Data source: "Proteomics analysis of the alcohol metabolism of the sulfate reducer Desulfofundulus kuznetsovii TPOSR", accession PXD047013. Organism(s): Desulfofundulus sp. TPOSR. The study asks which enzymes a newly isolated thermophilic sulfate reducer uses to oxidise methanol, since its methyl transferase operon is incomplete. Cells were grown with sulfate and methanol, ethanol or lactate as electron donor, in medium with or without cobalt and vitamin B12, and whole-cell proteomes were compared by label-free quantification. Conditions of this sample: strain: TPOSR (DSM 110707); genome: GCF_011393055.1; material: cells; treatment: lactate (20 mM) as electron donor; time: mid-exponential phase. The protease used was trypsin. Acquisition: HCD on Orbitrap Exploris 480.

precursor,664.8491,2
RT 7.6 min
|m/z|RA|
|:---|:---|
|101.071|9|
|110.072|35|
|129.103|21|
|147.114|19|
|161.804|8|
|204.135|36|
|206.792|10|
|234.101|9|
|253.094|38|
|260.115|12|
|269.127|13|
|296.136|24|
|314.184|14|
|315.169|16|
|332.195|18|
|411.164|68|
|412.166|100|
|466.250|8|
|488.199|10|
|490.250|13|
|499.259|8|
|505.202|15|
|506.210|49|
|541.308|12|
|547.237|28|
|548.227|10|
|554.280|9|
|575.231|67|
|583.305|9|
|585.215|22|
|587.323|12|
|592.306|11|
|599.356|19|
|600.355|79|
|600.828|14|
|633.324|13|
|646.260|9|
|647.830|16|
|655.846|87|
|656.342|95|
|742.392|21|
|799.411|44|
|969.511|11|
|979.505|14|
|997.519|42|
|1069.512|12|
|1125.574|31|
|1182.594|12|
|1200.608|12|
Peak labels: imm Q 101.071, y_1-H2O 129.103, y_1 147.114, y_2 204.135, b_2-NH3 269.127, y_3-H2O 314.184, y_3-NH3 315.169, y_3 332.195, b_10-H2O++ 490.250, b_10++ 499.259, b_5 541.308, b_11-H2O++ 554.280, y_6 587.323, precursor-H2O++ 655.846, precursor-NH3++ 656.342, b_7 742.392, b_8 799.411, b_10-H2O 979.505, b_10 997.519, b_11 1125.574, b_12 1182.594
Peptide call: ERLAASNGPTQGK
Probability correct: 0.99
Next best: none found
Elemental formula: C54H93N19O20 | Backbone bonds with an ion: 6 of 12 | From protein: Quinone-modifying oxidoreductase subunit QmoA (SAMN02745219_03059, A0A1M6L541) | Position in protein: 215-227 | Observed mass: 1327.684 Da | Cleavage: one end was not made by the enzyme